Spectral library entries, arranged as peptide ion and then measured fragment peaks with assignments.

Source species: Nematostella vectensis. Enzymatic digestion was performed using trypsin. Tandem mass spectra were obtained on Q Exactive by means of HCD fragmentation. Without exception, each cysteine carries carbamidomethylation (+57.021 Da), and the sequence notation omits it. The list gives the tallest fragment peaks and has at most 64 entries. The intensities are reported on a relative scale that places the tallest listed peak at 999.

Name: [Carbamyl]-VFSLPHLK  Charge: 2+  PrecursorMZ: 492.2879
(70.066, 258) immonium P
(72.081, 494) immonium V
(84.045, 112)
(84.081, 168) immonium K-NH3
(86.097, 999) immonium L/I
(88.040, 86)
(97.935, 68)
(102.055, 27)
(104.053, 58)
(106.049, 25)
(110.071, 62) immonium H
(115.087, 713) a1
(115.095, 17)
(120.081, 791) immonium F
(129.102, 261) y1-H2O
(130.086, 145) y1-NH3
(132.102, 74)
(136.076, 126)
(143.081, 406) b1
(147.113, 221) y1
(157.133, 53)
(173.128, 26) int. SL-CO
(175.118, 19)
(183.113, 27) int. SL-H2O
(187.144, 55)
(197.128, 23)
(199.180, 63)
(201.123, 70) int. SL
(215.139, 147)
(219.130, 21)
(219.150, 176)
(227.174, 53)
(229.118, 22)
(231.170, 119)
(233.164, 177)
(235.120, 160) int. PH
(245.130, 21)
(245.185, 64)
(247.124, 17)
(247.145, 39)
(251.149, 19) int. HL
(260.196, 52) y2
(261.160, 198)
(265.155, 98)
(266.151, 51)
(277.153, 18)
(278.153, 64)
(279.170, 74)
(290.149, 67) b2
(310.140, 132)
(348.203, 45) int. LPH
(359.170, 92) b3-H2O
(397.255, 57) y3
(435.236, 18) int. SLPH
(494.308, 345) y4
(548.315, 27)
(556.302, 19)
(607.390, 62) y5
(646.366, 61)
(674.361, 50)
(694.424, 261) y6
(695.419, 69)
(782.361, 28)
(841.493, 159) y7
ID confidence: high

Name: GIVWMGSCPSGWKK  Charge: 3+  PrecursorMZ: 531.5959
(120.081, 79)
(127.087, 269)
(129.102, 226) y1-H2O
(130.065, 102)
(130.086, 83) y1-NH3
(132.081, 130)
(133.043, 140) immonium C(cam)
(136.076, 54)
(143.118, 999) a2
(147.113, 90) y1
(149.071, 140)
(157.134, 521)
(159.092, 424) immonium W
(170.060, 55)
(171.113, 450) b2
(173.129, 65)
(185.128, 204)
(185.165, 180)
(187.086, 135)
(199.181, 213)
(218.099, 65)
(225.160, 62)
(227.175, 82)
(234.145, 57)
(242.128, 68)
(256.165, 78)
(258.160, 228) int. VW-CO
(263.138, 126)
(270.181, 125) b3
(275.207, 61) y2
(286.155, 344) int. VW
(287.081, 63)
(290.132, 188) int. WM-CO
(300.174, 72)
(318.127, 53) int. WM
(388.219, 345)
(400.195, 48)
(420.225, 56)
(428.192, 52) int. PSGW
(494.738, 47) y9-H2O++
(503.743, 219) y9++
(518.311, 63) y4
(556.287, 70) int. PSGWK
(560.760, 32)
(569.262, 348) y10++
(605.339, 30) y5
(619.304, 64)
(634.285, 50)
(653.789, 117) y11-NH3++
(662.300, 214) y11++
(702.392, 457) y6
(711.837, 30) y12++
(712.341, 52) y12++ iso1
(735.362, 87)
(806.401, 79)
(834.399, 193)
(848.450, 74)
(862.417, 96) y7
(863.432, 31)
(877.439, 321)
(947.491, 31)
(949.463, 82) y8
(1006.475, 463) y9
(1137.513, 205) y10
ID confidence: very high

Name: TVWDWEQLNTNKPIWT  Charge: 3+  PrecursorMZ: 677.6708
(147.113, 48)
(159.092, 867) immonium W
(170.060, 61)
(172.072, 72)
(173.129, 999) a2
(183.149, 143) int. PI-CO
(187.087, 54)
(201.123, 341) b2
(211.144, 105) int. PI
(216.098, 55) int. NT
(226.118, 44)
(227.102, 46)
(228.134, 42) int. LN
(235.107, 23)
(243.110, 34)
(244.092, 40)
(274.118, 65) int. WD-CO
(285.086, 75)
(288.135, 57) y2-H2O
(289.117, 261)
(294.180, 41)
(302.114, 203) int. WD
(306.145, 188) y2
(315.130, 44)
(316.129, 84) int. WE
(339.238, 38) int. KPI
(358.136, 46)
(374.171, 67)
(387.204, 34) b3
(397.222, 73) int. PIW
(431.158, 40) int. DWE
(444.185, 59) int. WEQ
(488.192, 55) int. WDW
(489.278, 25)
(502.227, 68) b4
(516.284, 98) y4
(525.315, 50) int. KPIW
(534.790, 34) y9-H2O++
(559.215, 23) int. DWEQ
(617.233, 57) int. WDWE
(636.348, 65)
(640.009, 53)
(650.361, 24)
(651.345, 40)
(667.363, 42)
(668.372, 83)
(688.307, 47) b5
(712.369, 64)
(735.414, 60)
(740.402, 48) y6-H2O
(745.289, 68)
(758.421, 50) y6
(799.338, 41) b6-H2O
(817.358, 43) b6
(854.441, 49) b14-H2O++
(859.465, 47) y7
(881.464, 23)
(882.458, 52)
(955.494, 50) y8-H2O
(956.484, 50) b15++
(973.506, 72) y8
(1020.573, 23)
(1110.580, 58)
(1333.714, 88)
ID confidence: very high

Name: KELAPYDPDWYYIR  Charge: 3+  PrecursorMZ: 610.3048
(129.102, 242)
(130.065, 145)
(132.081, 131)
(136.076, 678) immonium Y
(147.113, 127)
(155.118, 181)
(159.092, 725) immonium W
(166.086, 165)
(172.116, 141)
(175.119, 290) y1
(185.092, 157) int. DP-CO
(185.128, 63) int. LA
(187.087, 55)
(199.180, 68)
(213.087, 364) int. DP
(217.137, 420)
(231.114, 65)
(233.127, 65) int. PY-CO
(240.134, 113) b2-H2O
(242.077, 399)
(244.165, 173)
(245.132, 226)
(258.145, 208) b2
(261.123, 125) int. PY
(263.139, 221)
(276.064, 208)
(276.133, 65)
(279.098, 170) int. YD
(288.203, 180) y2
(311.172, 66)
(316.169, 184)
(328.115, 56) int. DPD
(329.180, 157)
(333.086, 999)
(371.232, 62) b3
(376.150, 561) int. PYD
(399.167, 63) int. PDW
(414.270, 57) a4
(418.174, 345)
(424.256, 125) b4-H2O
(442.266, 742) b4
(446.170, 174)
(447.185, 75) int. APYD
(451.265, 602) y3
(479.772, 135)
(506.748, 398) y7++
(539.316, 154) b5
(588.234, 68) int. PYDPD
(588.333, 173)
(614.330, 825) y4
(692.370, 365)
(701.419, 120)
(702.381, 146) b6
(791.436, 68)
(800.409, 807) y5
(817.411, 470) b7
(829.467, 70)
(848.484, 207)
(915.437, 361) y6
(959.494, 61)
(975.560, 234)
(1012.487, 508) y7
(1029.487, 199) b9
(1030.476, 62)
ID confidence: very high